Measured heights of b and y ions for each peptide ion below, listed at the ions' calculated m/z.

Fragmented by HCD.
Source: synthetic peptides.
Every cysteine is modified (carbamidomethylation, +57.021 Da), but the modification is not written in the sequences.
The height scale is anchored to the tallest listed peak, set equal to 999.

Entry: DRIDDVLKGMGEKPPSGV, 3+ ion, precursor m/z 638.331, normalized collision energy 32
1086.561 : 40 y11;
1012.542 : 10 b9;
958.466 : 280 y10;
955.521 : 50 b8;
901.445 : 80 y9;
898.454 : 20 b17(2+);
827.426 : 589 b7;
821.429 : 20 y16(2+);
777.901 : 50 b14(2+);
770.404 : 220 y8;
729.375 : 100 b13(2+);
714.342 : 490 b6;
713.383 : 60 y7;
707.374 : 10 y14(2+);
665.327 : 30 b12(2+);
649.860 : 60 y13(2+);
615.273 : 529 b5;
600.326 : 130 y12(2+);
584.340 : 90 y6;
572.295 : 50 b10(2+);
543.784 : 320 y11(2+);
506.775 : 180 b9(2+);
500.246 : 120 b4;
478.264 : 10 b8(2+);
456.245 : 999 y5;
359.193 : 100 y4;
272.135 : 20 b2;
262.140 : 20 y3;
175.108 : 40 y2;
118.086 : 80 y1

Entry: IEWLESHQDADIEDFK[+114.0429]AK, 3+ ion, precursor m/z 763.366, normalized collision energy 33
1746.793 : 10 y14;
1617.750 : 40 y13;
1530.718 : 50 y12;
1437.664 : 20 b12;
1393.659 : 150 y11;
1324.580 : 250 b11;
1265.601 : 230 y10;
1209.553 : 30 b10;
1150.574 : 160 y9;
1138.516 : 70 b9;
1088.003 : 110 y17(2+);
1079.537 : 270 y8;
1023.489 : 430 b8;
964.510 : 260 y7;
930.442 : 220 y15(2+);
895.431 : 20 b7;
873.900 : 200 y14(2+);
851.426 : 659 y6;
809.379 : 210 y13(2+);
765.863 : 230 y12(2+);
722.383 : 569 y5;
671.340 : 30 b5;
662.794 : 40 b11(2+);
607.356 : 639 y4;
542.297 : 50 b4;
482.759 : 10 y7(2+);
460.288 : 480 y3;
448.219 : 20 b7(2+);
429.213 : 360 b3;
243.134 : 999 b2;
218.150 : 320 y2;
147.113 : 110 y1

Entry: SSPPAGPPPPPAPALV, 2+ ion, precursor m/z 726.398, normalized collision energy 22
1334.710 : 31 b15;
1221.626 : 397 b14;
1180.672 : 20 y13;
1053.536 : 815 b12;
1012.583 : 194 y11;
955.561 : 204 y10;
885.446 : 31 b10;
858.508 : 112 y9;
788.394 : 61 b9;
761.456 : 194 y8;
691.341 : 153 b8;
664.403 : 92 y7;
594.288 : 112 b7;
567.350 : 41 y6;
497.235 : 336 b6;
470.297 : 10 y5;
440.214 : 285 b5;
399.260 : 999 y4;
369.177 : 31 b4;
272.124 : 20 b3;
231.170 : 377 y2;
118.086 : 31 y1